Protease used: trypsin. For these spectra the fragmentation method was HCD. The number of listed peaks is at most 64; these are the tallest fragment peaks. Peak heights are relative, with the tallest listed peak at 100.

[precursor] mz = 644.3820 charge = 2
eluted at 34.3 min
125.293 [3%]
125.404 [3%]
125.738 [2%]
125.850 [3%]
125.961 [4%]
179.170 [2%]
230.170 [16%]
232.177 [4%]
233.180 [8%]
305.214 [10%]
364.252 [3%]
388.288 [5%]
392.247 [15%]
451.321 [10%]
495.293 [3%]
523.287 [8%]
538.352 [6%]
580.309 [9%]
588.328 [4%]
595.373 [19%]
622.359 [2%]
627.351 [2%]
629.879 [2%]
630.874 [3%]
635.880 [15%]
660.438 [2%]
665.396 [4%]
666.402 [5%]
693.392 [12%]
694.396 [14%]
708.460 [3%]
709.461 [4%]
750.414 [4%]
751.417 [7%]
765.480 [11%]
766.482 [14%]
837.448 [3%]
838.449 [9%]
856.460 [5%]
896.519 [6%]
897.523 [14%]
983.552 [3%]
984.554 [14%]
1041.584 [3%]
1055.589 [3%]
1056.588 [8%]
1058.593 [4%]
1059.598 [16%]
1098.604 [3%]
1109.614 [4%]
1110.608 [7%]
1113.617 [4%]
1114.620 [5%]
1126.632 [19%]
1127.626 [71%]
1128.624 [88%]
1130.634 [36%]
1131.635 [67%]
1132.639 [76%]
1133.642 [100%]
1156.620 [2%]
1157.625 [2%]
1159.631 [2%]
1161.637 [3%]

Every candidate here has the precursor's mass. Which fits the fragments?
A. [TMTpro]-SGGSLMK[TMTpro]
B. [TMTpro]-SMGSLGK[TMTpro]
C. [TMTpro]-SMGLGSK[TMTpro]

C fits best. Counting the matched b and y ions gives 4 for A, 8 for B and 12 for C.

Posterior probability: 99%
What each peak is: 305.214 [whole tag], 364.252 [a1], 392.247 [b1], 451.321 [y1], 495.293 [a2], 523.287 [b2], 538.352 [y2], 580.309 [b3], 595.373 [y3], 665.396 [a4], 693.392 [b4], 708.460 [y4], 750.414 [b5], 765.480 [y5], 837.448 [b6], 896.519 [y6]